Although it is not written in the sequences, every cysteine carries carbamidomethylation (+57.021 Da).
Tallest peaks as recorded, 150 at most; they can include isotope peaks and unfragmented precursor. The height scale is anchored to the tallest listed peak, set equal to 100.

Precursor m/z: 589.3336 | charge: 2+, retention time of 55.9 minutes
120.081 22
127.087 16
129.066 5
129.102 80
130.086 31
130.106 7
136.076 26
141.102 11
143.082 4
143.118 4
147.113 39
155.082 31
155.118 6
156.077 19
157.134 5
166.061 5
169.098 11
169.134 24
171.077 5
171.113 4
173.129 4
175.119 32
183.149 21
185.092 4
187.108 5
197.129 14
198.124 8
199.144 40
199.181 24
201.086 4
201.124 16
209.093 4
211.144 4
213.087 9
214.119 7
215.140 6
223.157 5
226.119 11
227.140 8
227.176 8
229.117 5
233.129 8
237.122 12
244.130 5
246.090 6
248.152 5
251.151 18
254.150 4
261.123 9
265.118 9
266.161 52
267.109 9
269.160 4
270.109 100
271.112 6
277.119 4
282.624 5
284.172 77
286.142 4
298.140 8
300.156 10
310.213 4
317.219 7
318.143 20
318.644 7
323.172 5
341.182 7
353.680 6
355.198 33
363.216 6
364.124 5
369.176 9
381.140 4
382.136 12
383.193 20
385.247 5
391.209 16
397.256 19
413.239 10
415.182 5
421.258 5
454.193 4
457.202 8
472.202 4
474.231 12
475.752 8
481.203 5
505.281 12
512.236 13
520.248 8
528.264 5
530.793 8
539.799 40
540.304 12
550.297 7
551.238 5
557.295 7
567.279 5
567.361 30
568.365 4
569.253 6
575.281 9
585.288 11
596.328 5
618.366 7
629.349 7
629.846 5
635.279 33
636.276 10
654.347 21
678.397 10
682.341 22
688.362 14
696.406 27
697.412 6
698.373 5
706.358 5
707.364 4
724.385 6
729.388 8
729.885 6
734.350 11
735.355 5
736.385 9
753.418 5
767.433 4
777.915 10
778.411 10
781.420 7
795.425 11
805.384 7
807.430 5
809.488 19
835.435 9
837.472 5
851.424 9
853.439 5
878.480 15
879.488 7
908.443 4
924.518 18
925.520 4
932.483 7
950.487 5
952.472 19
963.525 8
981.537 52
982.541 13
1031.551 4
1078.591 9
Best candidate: VPGDIEGLIHK (prob. 99%)
PTMs: none
Monoisotopic mass: 1176.6503 Da
Precursor mass error: +2.0 ppm
Bond coverage: 9 of 10
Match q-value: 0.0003
Taxon: Treponema denticola
Observed mass: 1176.653 Da
Identified fragments:
y(1) 147.11
y(2) 284.17
y(3) 397.26
y(5) 567.36
y(6) 696.41
y(7) 809.49
y(8) 924.52
y(9) 981.54
y(10) 1078.59
y(10)²⁺ 539.80
b(2) 197.13
b(3) 254.15
b(4) 369.18
b(10) 1031.55
y(1)-H2O 129.10
y(1)-NH3 130.09
y(2)-H2O 266.16
y(6)-H2O 678.40
y(9)-H2O 963.53
y(10)-H2O²⁺ 530.79
a(2) 169.13
a(4) 341.18
internal-PGD 270.11
internal-GDI 286.14
internal-IEG 300.16
internal-PGDI 383.19
internal-IEGL 413.24
internal-GDIE 415.18
internal-GLIH 421.26
internal-PGDIE 512.24
y(1)-H2O M+1 130.11
internal-PGD M+1 271.11
y(10)²⁺ M+1 540.30
y(5) M+1 568.37
y(6) M+1 697.41
y(8) M+1 925.52
y(9) M+1 982.54

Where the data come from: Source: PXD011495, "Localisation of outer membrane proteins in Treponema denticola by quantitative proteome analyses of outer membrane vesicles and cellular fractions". The biological source of the sample is Treponema denticola ATCC 35405. The sample was digested using trypsin. These are HCD spectra acquired on Q Exactive.